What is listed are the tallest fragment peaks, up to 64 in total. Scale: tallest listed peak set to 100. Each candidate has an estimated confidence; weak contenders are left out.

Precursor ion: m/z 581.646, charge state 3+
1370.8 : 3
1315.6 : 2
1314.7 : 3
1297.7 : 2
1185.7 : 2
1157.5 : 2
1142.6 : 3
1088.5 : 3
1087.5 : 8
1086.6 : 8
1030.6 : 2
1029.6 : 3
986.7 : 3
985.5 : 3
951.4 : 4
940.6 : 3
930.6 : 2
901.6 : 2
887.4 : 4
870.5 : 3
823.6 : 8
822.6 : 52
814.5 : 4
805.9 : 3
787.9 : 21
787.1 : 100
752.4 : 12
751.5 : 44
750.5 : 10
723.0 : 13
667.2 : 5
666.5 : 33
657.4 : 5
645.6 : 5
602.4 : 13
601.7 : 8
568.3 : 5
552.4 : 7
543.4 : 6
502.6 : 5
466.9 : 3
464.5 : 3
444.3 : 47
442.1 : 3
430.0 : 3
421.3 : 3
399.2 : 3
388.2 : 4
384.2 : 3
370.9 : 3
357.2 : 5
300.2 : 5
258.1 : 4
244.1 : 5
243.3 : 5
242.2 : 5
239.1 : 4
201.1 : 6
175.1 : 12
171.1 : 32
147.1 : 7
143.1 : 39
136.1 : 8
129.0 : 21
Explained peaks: 136.1 immonium Y | 143.1 a2 | 171.1 b2 | 175.1 y1 | 242.2 b3 | 421.3 y3 | 444.3 y6++ | 552.4 y8++ | 568.3 y4 | 601.7 y9++ | 666.5 y10++ | 723.0 y11++ | 751.5 y12++ | 787.1 y13++ | 822.6 y14++ | 870.5 y6-NH3 | 887.4 y6 | 985.5 y7-NH3
First choice: VAAGIEVTDYRFFVR [high]
Modified residues: none
Theoretical neutral mass: 1741.9152 Da
Intensity explained: 64%
Cleavages seen: 11 of 14
Observed mass: 1741.916 Da
Order not shown by the fragments: T8-D9, Y10-R11, F13-V14

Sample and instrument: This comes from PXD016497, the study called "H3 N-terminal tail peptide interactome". The sample analysed here came from Xenopus laevis. The sample: material: egg extract; extract: biotinylated H3.3 N-terminal tail peptide pull-down, streptavidin beads. Proteins were digested with trypsin. Acquisition details: instrument Orbitrap Fusion, fragmentation HCD. MS2 resolution: low (0.5 m/z tolerance).